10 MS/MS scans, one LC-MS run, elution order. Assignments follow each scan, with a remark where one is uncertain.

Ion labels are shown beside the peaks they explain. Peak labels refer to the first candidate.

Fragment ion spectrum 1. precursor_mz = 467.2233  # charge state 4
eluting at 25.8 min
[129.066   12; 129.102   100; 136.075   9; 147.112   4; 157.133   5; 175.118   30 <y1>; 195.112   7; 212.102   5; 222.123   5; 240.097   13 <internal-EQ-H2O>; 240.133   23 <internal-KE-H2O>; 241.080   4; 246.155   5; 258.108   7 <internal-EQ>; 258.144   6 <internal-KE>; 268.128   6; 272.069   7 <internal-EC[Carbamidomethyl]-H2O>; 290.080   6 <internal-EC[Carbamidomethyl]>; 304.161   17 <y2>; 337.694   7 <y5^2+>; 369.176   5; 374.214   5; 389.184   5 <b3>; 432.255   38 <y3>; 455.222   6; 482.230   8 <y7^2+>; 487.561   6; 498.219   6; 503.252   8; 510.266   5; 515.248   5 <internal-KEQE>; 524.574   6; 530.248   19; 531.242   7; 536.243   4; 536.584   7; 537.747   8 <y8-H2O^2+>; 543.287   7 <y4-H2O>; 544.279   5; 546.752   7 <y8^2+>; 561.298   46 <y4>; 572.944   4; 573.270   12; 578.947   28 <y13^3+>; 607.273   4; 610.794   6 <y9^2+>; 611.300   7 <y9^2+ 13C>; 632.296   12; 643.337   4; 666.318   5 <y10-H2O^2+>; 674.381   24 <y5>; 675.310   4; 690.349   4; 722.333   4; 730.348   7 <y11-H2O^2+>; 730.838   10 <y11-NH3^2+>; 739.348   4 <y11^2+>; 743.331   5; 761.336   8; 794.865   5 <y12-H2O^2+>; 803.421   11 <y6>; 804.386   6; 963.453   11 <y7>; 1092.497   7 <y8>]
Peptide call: MKEQEKEC[Carbamidomethyl]ELEKER, 0.99
Share of listed intensity explained: 53%; From protein: Protein PRRC2C (PRRC2C, Q9Y520)

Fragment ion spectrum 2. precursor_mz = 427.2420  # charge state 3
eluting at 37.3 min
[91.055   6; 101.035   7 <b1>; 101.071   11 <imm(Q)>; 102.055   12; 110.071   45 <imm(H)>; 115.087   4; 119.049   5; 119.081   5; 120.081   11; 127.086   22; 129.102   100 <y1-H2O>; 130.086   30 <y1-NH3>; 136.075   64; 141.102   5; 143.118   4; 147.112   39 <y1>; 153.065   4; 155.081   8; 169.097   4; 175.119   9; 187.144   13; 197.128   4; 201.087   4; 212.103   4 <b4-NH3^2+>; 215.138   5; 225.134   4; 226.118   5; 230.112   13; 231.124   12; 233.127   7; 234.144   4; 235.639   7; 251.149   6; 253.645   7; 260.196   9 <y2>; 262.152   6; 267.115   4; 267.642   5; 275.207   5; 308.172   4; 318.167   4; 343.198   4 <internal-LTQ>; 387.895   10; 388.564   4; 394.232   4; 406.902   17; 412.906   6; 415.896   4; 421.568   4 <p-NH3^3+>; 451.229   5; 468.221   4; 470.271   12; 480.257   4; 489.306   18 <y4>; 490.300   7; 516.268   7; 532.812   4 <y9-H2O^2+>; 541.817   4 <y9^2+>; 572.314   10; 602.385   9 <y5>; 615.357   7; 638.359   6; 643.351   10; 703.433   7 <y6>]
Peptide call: [Carbamyl]-GPNKHTLTQIK, 0.99
Share of listed intensity explained: 43%; From protein: T-complex protein 1 subunit zeta (CCT6A, P40227)

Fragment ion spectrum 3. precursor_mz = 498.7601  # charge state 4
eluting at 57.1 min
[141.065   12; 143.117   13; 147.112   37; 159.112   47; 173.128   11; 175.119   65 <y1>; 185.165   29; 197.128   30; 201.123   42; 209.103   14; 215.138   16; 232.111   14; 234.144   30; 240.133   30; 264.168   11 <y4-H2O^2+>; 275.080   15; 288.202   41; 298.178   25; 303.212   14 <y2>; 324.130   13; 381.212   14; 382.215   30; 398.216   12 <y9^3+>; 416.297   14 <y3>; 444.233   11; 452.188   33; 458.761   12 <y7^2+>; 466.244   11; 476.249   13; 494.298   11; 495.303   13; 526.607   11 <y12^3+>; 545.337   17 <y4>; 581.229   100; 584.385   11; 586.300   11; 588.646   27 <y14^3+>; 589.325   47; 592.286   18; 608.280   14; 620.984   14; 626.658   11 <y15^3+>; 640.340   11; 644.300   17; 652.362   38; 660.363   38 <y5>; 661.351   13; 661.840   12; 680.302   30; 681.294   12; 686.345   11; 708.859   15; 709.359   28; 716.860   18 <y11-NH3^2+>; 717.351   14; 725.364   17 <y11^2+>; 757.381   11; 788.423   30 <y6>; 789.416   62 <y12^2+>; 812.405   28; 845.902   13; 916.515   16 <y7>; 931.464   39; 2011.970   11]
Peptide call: [Carbamyl]-ANSVKQEFEKQDELKR, 0.99
Share of listed intensity explained: 26%; From protein: Cullin-associated NEDD8-dissociated protein 1 (CAND1, Q86VP6)
Another precursor seems to contribute: AHDGAEVC[Carbamidomethyl]SAIFSK (3+, m/z 497.90): y1 147.112, b2 209.103, y2 234.144, b3 324.130, y3 381.212, b5 452.188, y4 494.298, b6 581.229, y6 652.362

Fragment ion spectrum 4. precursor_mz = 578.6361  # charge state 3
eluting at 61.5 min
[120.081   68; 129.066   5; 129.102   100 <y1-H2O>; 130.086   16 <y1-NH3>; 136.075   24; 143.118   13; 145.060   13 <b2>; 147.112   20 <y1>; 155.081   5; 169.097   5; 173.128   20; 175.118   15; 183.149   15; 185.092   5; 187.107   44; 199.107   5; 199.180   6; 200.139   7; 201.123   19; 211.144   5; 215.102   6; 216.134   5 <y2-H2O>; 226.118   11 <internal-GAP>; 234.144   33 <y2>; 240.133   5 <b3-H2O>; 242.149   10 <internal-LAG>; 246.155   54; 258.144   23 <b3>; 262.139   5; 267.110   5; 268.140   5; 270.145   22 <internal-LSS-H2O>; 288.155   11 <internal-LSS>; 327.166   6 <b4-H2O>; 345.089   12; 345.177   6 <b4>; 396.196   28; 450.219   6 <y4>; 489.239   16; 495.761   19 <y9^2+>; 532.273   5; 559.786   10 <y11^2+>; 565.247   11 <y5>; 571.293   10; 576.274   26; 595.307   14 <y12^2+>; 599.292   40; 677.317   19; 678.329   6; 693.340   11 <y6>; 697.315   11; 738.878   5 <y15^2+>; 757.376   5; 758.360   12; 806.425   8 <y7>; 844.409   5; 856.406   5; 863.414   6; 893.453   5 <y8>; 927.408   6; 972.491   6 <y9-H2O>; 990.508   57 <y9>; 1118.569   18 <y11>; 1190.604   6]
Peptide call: SGLSSLAGAPSLKDSESK, 0.99
Share of listed intensity explained: 45%; From protein: Centrosomal protein 43 (CEP43, O95684)

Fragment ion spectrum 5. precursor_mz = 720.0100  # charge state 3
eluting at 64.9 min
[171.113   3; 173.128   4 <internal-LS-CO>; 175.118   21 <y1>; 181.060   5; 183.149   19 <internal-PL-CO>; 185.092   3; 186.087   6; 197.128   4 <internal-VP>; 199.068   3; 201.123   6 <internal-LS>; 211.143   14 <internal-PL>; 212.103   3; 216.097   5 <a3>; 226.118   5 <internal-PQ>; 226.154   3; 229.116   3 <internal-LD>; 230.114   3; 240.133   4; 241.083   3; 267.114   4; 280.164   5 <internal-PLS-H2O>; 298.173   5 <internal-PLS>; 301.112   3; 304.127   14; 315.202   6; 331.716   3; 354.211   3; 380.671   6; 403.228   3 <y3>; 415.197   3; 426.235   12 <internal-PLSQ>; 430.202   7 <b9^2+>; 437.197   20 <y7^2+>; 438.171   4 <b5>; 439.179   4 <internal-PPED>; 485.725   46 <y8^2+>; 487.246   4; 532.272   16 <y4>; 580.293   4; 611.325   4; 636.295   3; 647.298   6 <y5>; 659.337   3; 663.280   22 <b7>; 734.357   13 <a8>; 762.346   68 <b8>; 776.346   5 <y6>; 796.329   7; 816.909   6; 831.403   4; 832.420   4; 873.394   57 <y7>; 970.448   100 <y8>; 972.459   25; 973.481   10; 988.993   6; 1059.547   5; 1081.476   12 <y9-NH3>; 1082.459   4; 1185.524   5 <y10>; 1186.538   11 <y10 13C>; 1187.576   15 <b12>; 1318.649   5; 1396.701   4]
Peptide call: GGEHGPQVPLSQPPEDELDR with an M+1 precursor, 0.90
Share of listed intensity explained: 75%; From protein: Thyroid receptor-interacting protein 6 (TRIP6, Q15654)

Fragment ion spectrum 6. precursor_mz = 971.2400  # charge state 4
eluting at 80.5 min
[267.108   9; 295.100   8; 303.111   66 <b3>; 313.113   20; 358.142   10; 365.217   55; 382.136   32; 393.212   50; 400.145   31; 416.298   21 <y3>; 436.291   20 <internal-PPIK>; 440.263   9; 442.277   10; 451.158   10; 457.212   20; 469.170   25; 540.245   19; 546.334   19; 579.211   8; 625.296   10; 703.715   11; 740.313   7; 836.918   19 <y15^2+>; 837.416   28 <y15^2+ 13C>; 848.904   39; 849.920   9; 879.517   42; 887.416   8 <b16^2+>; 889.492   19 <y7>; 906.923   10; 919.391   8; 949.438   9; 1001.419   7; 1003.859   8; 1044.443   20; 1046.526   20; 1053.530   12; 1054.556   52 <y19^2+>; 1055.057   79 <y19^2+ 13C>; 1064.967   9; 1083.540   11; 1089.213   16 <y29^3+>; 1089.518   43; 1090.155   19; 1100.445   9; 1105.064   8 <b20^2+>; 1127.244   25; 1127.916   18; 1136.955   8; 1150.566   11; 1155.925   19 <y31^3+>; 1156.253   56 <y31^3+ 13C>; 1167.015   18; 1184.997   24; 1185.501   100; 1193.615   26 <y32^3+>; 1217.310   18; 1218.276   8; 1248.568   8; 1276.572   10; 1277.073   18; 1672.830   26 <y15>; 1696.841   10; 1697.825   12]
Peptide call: AC[Carbamidomethyl]ALSIEESC[Carbamidomethyl]RPGDKVPPIKPNAGEESVMNLDKLR with an M+1 precursor, 0.60

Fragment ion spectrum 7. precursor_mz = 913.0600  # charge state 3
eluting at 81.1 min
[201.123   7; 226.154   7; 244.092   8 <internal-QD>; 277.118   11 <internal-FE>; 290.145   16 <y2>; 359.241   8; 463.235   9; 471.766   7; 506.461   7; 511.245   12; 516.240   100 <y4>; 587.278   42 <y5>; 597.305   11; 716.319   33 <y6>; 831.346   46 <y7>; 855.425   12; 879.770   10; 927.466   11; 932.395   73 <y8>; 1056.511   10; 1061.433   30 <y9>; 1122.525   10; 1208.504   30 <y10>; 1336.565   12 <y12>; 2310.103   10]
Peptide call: GSSPGIQDTLEAEDGAFETDEAPEDR with an M+1 precursor, 0.45 / GSSPGIQ[Deamidated]DTLEAEDGAFETDEAPEDR, 0.45
Either deamidation, or the instrument picked a heavier isotope.
From protein: WD repeat-containing protein 3 (WDR3, Q9UNX4)

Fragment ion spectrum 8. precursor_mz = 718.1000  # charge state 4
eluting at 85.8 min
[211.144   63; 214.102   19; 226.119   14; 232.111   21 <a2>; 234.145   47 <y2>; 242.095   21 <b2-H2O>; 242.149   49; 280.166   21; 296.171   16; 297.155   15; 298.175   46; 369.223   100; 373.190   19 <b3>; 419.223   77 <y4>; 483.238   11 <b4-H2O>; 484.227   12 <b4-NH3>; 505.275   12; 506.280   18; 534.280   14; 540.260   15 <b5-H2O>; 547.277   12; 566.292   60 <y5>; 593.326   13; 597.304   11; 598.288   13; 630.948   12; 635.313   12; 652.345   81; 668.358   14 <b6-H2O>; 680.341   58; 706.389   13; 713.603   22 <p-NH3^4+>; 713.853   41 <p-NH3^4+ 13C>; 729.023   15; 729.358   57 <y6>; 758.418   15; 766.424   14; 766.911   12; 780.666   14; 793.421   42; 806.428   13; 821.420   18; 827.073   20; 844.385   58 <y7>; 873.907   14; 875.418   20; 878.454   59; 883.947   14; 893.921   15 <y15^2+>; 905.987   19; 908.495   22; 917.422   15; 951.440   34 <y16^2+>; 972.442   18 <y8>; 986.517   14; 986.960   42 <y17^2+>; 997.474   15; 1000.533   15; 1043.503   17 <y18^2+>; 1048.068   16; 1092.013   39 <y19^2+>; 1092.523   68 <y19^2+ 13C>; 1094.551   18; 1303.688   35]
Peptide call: QMLQGKPLADTMRPDTLQDYFGQSK with an M+1 precursor, 0.85
Share of listed intensity explained: 40%; From protein: ATPase WRNIP1 (WRNIP1, Q96S55)

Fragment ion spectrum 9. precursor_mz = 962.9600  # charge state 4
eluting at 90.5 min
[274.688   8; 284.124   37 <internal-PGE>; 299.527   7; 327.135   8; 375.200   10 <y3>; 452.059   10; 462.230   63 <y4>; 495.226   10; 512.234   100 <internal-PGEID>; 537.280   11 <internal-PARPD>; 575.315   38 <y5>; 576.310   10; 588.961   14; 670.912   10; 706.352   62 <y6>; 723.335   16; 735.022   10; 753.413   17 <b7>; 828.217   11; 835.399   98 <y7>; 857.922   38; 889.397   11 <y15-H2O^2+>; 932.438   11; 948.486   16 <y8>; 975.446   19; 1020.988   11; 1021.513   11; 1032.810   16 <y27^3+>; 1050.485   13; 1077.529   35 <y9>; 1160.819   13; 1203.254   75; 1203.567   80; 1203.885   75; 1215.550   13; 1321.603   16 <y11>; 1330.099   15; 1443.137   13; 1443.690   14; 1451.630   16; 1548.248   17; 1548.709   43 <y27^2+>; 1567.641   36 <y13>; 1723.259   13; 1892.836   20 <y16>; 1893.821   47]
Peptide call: LKPGEIDPN[Deamidated]PETKPARPDPIDMDEDELEMLSEAR, 0.90
Share of listed intensity explained: 51%; From protein: Cell division cycle 5-like protein (CDC5L, Q99459)

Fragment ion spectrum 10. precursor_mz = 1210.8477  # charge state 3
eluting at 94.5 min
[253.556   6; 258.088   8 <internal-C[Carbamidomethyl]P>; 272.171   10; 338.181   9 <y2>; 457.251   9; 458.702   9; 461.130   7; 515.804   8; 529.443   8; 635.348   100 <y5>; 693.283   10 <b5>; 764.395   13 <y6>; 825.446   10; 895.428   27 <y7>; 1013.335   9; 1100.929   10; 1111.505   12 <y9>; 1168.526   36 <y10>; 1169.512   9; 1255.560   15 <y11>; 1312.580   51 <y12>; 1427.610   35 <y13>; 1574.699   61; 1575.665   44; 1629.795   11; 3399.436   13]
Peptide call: FKC[Carbamidomethyl]PC[Carbamidomethyl]PTC[Carbamidomethyl]GTENIYDNVFDGSGTDMEPSLYR, 0.90
Share of listed intensity explained: 58%; From protein: DNA polymerase alpha catalytic subunit (POLA1, P09884)

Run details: Organism(s): Homo sapiens. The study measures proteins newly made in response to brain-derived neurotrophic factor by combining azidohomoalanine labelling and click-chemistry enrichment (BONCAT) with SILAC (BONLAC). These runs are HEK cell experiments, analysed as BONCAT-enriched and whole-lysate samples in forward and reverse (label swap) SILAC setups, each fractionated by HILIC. Experimental condition: material: cultured cells; fraction: HILIC fraction 13. Enzyme used for proteolysis: trypsin. Fragmentation mode: HCD.